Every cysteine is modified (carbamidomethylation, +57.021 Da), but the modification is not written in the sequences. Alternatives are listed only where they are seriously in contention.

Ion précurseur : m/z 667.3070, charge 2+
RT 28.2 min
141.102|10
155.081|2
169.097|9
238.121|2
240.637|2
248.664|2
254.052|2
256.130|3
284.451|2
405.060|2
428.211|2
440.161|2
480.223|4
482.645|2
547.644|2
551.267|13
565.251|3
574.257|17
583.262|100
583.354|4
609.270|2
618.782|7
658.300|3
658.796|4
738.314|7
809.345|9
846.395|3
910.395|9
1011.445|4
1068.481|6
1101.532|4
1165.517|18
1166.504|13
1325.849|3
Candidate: PAPGTTAEEAM(ox)SR
Reliability: 0.99
Modifications: oxidation on M11 | Share of listed intensity explained: 82% | Source protein: Large proline-rich protein BAG6 (BAG6, P46379) | Residues: 974-986 | Protein's organism: Homo sapiens
Annotation:
141.102|10 (a2)
155.081|2 (PG internal)
169.097|9 (b2)
238.121|2 (PGT-H2O internal)
240.637|2 (?)
248.664|2 (?)
254.052|2 (?)
256.130|3 (PGT internal)
284.451|2 (?)
405.060|2 (?)
428.211|2 (?)
440.161|2 (?)
480.223|4 (y4)
482.645|2 (?)
547.644|2 (?)
551.267|13 (y11-CH4SO^2)
565.251|3 (?)
574.257|17 (y11-H2O^2)
583.262|100 (y11^2)
583.354|4 (?)
609.270|2 (y5)
618.782|7 (y12^2)
658.300|3 (prec-H2O^2)
658.796|4 (prec-NH3^2)
738.314|7 (y6)
809.345|9 (y7)
846.395|3 (y8-CH4SO)
910.395|9 (y8)
1011.445|4 (y9)
1068.481|6 (?)
1101.532|4 (?)
1165.517|18 (y11)
1166.504|13 (?)
1325.849|3 (?)

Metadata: Taxon: Homo sapiens. Fragmented by HCD.